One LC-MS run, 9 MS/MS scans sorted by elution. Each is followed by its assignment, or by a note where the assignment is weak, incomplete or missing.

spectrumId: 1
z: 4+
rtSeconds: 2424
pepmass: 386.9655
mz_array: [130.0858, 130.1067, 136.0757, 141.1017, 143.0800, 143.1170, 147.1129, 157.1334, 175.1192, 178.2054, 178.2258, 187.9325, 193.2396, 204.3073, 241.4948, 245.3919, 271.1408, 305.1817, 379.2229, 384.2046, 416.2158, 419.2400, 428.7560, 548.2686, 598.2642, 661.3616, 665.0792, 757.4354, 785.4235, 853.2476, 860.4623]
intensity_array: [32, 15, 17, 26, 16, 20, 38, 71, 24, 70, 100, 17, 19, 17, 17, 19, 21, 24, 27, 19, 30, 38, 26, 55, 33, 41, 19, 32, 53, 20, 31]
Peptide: RLK[+114.0429]DSAVLDQSAK, 90%
Modifications: a diglycine remnant of ubiquitin on K3; Error: +0.7 ppm; Bonds covered: 4 of 12; Precursor neutral mass: 1543.833 Da
Peaks accounted for: 147.1129: y1, 305.1817: y3, 548.2686: y5, 785.4235: b6, 130.0858: y1-NH3, 416.2158: y4-NH3, 757.4354: a6

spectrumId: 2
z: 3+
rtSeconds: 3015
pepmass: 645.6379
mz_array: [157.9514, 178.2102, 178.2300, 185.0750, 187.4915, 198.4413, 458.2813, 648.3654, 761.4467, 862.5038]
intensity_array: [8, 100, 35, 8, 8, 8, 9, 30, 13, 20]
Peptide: SPSDSGYSYETIGK[+114.0429]TTK, 55%
Precursor neutral mass: 1933.892 Da
Peaks accounted for: 648.3654: y5, 761.4467: y6, 862.5038: y7

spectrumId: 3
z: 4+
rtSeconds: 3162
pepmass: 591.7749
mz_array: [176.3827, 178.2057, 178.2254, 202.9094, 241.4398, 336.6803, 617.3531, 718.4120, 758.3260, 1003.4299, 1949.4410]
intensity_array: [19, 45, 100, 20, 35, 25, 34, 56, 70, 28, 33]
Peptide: NKEDQYDHLDAADMTK[+114.0429]VEK, 55%; NKEDQYDHLDAADMTKVEK[+114.0429], 5%
The peaks do not settle the modification site.
Precursor neutral mass: 2363.070 Da
Peaks accounted for (best match): 617.3531: y4, 718.4120: y5, 758.3260: b13(2+)

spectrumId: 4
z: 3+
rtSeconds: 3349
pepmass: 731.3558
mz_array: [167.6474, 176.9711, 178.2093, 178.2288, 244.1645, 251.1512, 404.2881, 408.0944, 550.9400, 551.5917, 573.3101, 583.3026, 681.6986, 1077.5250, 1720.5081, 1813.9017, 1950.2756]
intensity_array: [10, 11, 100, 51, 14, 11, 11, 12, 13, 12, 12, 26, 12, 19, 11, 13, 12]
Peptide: HLFGQPNSAYDFK[+114.0429]TNNPK, 90%
Modifications: a diglycine remnant of ubiquitin on K13; Error: +0.4 ppm; Bonds covered: 5 of 17; Precursor neutral mass: 2191.046 Da
Peaks accounted for: 244.1645: y2, 573.3101: y5, 1077.5250: y8, 251.1512: b2, 583.3026: b5

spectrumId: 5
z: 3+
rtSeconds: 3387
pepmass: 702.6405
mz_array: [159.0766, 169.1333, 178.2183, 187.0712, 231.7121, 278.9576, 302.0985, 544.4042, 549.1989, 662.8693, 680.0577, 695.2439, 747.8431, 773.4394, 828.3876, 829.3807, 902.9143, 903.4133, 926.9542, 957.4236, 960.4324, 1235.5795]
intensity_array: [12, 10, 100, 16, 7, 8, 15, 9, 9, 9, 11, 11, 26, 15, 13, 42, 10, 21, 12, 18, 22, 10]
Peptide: GEDFYC[+57.0215]VTC[+57.0215]HETK[+114.0429]FAK, 75%; GEDFYC[+57.0215]VTC[+57.0215]HETKFAK[+114.0429], 15%
The peaks do not settle the modification site.
Precursor neutral mass: 2104.900 Da
Peaks accounted for (best match): 1235.5795: y9, 747.8431: y11(2+), 829.3807: y12(2+), 902.9143: y13(2+), 960.4324: y14(2+), 187.0712: b2, 302.0985: b3, 159.0766: a2, 903.4133: y13(2+) iso1

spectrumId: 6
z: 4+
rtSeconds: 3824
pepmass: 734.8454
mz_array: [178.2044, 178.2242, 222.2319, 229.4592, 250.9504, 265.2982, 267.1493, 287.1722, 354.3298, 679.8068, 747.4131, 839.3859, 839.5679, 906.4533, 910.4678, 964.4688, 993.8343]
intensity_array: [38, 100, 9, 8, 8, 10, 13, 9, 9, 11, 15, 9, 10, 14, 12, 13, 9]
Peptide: AM[+15.9949]AQTAIK[+114.0429]AMHQAQTMEGC[+57.0215]SSPMVVK, 25%; AMAQTAIK[+114.0429]AM[+15.9949]HQAQTMEGC[+57.0215]SSPMVVK, 20%; AMAQTAIK[+114.0429]AMHQAQTM[+15.9949]EGC[+57.0215]SSPMVVK, 15%
The peaks do not settle the modification site.
Precursor neutral mass: 2935.352 Da
Peaks accounted for (best match): 287.1722: y5(2+), 747.4131: y7, 964.4688: y9

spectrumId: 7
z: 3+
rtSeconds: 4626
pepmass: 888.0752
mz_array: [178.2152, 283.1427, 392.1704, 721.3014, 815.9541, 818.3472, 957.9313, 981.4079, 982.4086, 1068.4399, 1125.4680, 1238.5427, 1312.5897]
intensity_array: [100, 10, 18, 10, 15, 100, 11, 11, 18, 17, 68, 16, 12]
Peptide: FYSK[+114.0429]LDQEDALLGSYPVDDGC[+57.0215]R, 90%
Modifications: a diglycine remnant of ubiquitin on K4 and carbamidomethylation on C21; Error: +0.8 ppm; Bonds covered: 7 of 21; Precursor neutral mass: 2661.204 Da
Peaks accounted for: 392.1704: y3, 721.3014: y6, 818.3472: y7, 981.4079: y8, 1068.4399: y9, 1125.4680: y10, 1238.5427: y11, 283.1427: a2

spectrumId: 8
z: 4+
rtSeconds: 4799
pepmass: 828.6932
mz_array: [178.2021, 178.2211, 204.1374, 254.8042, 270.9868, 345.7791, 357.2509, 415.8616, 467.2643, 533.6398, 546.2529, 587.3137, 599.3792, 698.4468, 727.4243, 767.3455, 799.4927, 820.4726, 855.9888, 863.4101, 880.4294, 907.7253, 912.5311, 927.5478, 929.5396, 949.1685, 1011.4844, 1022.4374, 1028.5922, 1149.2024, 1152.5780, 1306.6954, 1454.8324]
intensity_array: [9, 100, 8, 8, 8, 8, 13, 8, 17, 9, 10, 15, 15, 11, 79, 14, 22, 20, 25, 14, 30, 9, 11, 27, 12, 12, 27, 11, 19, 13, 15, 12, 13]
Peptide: AGAGPLPSSESK[+114.0429]YEIASVPVSLQTLKPVTDR, 90%
Modifications: a diglycine remnant of ubiquitin on K12; Error: +0.8 ppm; Bonds covered: 8 of 30; Precursor neutral mass: 3310.744 Da
Peaks accounted for: 587.3137: y5, 929.5396: y8, 727.4243: y13(2+), 820.4726: y15(2+), 855.9888: y16(2+), 912.5311: y17(2+), 949.1685: y25(3+), 467.2643: b6, 880.4294: b17(2+), 546.2529: int SESK[+114.0429]

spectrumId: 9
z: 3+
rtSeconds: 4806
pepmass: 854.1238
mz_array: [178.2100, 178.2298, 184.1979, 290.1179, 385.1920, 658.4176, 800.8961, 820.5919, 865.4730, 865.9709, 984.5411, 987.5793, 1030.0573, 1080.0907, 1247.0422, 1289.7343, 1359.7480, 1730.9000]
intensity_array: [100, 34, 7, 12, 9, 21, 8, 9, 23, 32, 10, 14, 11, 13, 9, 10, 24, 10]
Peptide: MGTLVSLEPSSVASDVSK[+114.0429]PVLTTK, 90%
Modifications: a diglycine remnant of ubiquitin on K18; Error: +1.2 ppm; Bonds covered: 6 of 23; Precursor neutral mass: 2559.350 Da
Peaks accounted for: 658.4176: y6, 987.5793: y8, 1359.7480: y12, 865.4730: y16(2+), 1030.0573: y19(2+), 290.1179: b3, 385.1920: b4-H2O, 865.9709: y16(2+) iso1

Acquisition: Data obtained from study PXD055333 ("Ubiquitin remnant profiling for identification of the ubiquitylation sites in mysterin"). In terms of species, the sample is from Homo sapiens. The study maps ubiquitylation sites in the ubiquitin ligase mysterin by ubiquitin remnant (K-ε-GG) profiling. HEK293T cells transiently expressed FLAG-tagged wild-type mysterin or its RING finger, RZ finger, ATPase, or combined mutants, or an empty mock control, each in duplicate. Experimental condition: strain: HEK293T; material: cells; extract: K-ε-GG ubiquitin remnant peptide enrichment. The proteins were cleaved with trypsin. Setup: Orbitrap Fusion Lumos, HCD.